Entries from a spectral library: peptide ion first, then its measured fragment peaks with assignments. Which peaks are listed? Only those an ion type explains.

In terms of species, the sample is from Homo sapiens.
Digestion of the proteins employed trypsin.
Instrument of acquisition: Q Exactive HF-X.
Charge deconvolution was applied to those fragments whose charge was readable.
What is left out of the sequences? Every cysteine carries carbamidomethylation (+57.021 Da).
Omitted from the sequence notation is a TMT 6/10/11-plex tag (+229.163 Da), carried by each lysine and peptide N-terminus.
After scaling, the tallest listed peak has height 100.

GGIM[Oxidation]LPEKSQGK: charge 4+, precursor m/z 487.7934
101.071	4 imm(Q)
102.055	2 imm(E)
230.171	100 tag ion
344.214	10 b2
376.276	14 y1
429.303	11 a3
433.298	19 y2
457.299	74 b3
540.336	12 b4-CH4SO
584.365	2 PEK internal
604.335	27 b4
1134.692	17 y6
1231.743	60 y7
Match confidence: 99%

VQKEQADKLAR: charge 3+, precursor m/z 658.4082
101.071	4 imm(Q)
102.055	3 imm(E)
112.087	6 imm(R-NH3)
157.109	3 y1-H2O
158.093	4 y1-NH3
175.119	42 y1
230.171	100 tag ion
246.157	4 y2
301.245	12 a1
329.240	15 b1
407.782	2 b3 2+
457.300	8 b2
652.408	2 precursor-H2O 3+
699.473	3 y4-NH3
716.500	45 y4
902.564	2 y6
943.598	15 b4
1013.598	2 y7-NH3
1030.623	12 y7
1043.661	3 a5
1071.660	6 b5
1159.659	2 y8
1257.726	26 b7
1516.924	4 y9
1614.987	5 b8
1644.985	10 y10
1700.073	4 a9
1728.067	7 b9
Match confidence: 99%